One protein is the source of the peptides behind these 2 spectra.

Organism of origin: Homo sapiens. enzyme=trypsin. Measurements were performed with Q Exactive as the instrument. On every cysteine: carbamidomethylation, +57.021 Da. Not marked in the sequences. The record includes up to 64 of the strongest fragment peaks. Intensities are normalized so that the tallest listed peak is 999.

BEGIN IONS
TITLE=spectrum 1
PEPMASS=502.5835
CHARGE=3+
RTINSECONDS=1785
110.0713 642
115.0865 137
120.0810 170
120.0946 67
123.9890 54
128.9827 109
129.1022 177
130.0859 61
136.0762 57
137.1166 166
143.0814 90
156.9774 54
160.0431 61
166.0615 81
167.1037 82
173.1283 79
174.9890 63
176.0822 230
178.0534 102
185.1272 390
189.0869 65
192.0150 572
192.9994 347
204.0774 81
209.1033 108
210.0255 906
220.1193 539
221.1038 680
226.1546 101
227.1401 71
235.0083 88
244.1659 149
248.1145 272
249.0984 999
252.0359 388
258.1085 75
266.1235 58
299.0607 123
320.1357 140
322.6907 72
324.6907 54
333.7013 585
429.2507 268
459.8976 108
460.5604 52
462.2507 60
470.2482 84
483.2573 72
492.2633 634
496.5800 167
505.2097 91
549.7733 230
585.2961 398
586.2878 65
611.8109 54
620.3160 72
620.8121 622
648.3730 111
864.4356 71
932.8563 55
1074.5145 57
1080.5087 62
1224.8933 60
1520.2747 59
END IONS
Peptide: QHAADTSEAR[Label:13C(6)15N(4)]PFR[Label:13C(6)15N(4)], very high
Interpreted peaks: 110.0713: imm. H, 115.0865: int(AA-CO), 120.0810: imm. F, 143.0814: int(AA), 185.1272: y1+, 189.0869: int(TS), 209.1033: int(HA), 248.1145: b2-H2O+, 249.0984: b2-NH3+, 258.1085: int(AAD), 266.1235: b2+, 320.1357: b3-NH3+, 333.7013: y5++, 429.2507: y3+, 459.8976: y12+++, 483.2573: y8-H2O++, 492.2633: y8++, 496.5800: parent-H2O+++, 505.2097: b5-H2O+, 549.7733: y9++, 585.2961: y10++, 611.8109: y11-H2O++, 620.8121: y11++

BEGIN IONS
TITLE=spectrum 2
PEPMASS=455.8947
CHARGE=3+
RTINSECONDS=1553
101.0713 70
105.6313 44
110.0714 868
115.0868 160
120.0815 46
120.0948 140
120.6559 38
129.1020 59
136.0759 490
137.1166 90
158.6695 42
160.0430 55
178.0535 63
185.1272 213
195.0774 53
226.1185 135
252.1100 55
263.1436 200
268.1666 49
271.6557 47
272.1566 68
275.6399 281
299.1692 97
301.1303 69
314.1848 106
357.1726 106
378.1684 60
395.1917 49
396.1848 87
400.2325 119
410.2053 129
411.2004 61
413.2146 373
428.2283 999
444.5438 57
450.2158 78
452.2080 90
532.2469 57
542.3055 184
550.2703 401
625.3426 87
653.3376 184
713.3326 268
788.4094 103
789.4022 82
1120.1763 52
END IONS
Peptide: R[Label:13C(6)15N(4)]FNPQYHNNR[Label:13C(6)15N(4)], very high
Interpreted peaks: 101.0713: imm. Q, 110.0714: imm. H, 120.0815: imm. F, 136.0759: imm. Y, 185.1272: y1+, 226.1185: int(PQ), 252.1100: int(HN), 263.1436: b4++, 275.6399: y4++, 299.1692: y2+, 301.1303: int(YH), 314.1848: b2+, 357.1726: y5++, 396.1848: y3-NH3+, 400.2325: a3+, 411.2004: b3-NH3+, 413.2146: y3+, 428.2283: b3+, 450.2158: parent-NH3+++, 550.2703: y4+, 625.3426: a5+, 653.3376: b5+, 713.3326: y5+

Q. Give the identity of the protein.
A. SPATS2-like protein (SPATS2L, Q9NUQ6).

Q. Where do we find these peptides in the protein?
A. RFNPQYHNNR (436-445), QHAADTSEARPFR (512-524).

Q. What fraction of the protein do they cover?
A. A total of 23 of 558 residues (4%).